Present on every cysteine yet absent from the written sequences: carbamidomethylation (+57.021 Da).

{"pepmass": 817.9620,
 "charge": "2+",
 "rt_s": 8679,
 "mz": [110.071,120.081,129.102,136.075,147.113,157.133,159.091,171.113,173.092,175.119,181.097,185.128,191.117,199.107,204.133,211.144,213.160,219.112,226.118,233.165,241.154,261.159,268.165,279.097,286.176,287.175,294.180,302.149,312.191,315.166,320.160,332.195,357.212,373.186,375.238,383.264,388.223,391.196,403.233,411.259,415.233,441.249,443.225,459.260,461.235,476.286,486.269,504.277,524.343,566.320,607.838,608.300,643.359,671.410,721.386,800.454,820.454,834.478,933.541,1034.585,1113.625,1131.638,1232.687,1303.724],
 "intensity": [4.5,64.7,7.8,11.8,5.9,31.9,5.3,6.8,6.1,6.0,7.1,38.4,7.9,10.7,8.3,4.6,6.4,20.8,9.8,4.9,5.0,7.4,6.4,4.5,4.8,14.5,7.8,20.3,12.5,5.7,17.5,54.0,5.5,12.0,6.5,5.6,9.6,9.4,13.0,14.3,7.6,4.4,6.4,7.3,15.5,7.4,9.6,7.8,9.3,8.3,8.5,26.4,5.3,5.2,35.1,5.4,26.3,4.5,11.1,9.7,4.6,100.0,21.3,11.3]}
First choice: ALFATPTIVLFEQGK (very high, 99%)
PTMs: none | Intensity explained: 83% | Cleavages seen: 13 of 14 | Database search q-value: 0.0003 | Neutral mass: 1633.909 Da | Order not shown by the fragments: A1-L2
Marked peaks:
147.113 → y1
204.133 → y2
461.235 → y4
608.300 → y5
721.386 → y6
820.454 → y7
933.541 → y8
1034.585 → y9
1131.638 → y10
566.320 → y10^2
1232.687 → y11
185.128 → b2
332.195 → b3
403.233 → b4
504.277 → b5
1303.724 → b12
129.102 → y1-H2O
315.166 → y3-NH3
443.225 → y4-H2O
1113.625 → y10-H2O
607.838 → y11-H2O^2
643.359 → y12-H2O^2
486.269 → b5-H2O
157.133 → a2
375.238 → a4
476.286 → a5
171.113 → internal TP-CO
173.092 → internal AT
181.097 → internal TP-H2O
191.117 → internal FA-CO
199.107 → internal TP
213.160 → internal IV
219.112 → internal FA
233.165 → internal LF-CO
261.159 → internal LF
294.180 → internal PTI-H2O
302.149 → internal FAT-H2O
312.191 → internal PTI
320.160 → internal FAT
411.259 → internal PTIV
524.343 → internal PTIVL
671.410 → internal PTIVLF
120.081 → imm. F

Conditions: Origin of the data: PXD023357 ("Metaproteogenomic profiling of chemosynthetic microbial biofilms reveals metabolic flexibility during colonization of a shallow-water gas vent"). Sample conditions: organism: microbial mat metagenome (Epsilon- and Gammaproteobacteria); material: filamentous microbial biofilm; setting: shallow-water marine gas vent, about 3 m depth; extract: total protein, Laemmli buffer and urea, in-gel trypsin digest; method: label-free nanoLC-MS/MS, C18, Q Exactive HF, data-dependent acquisition. Digestion protease: trypsin.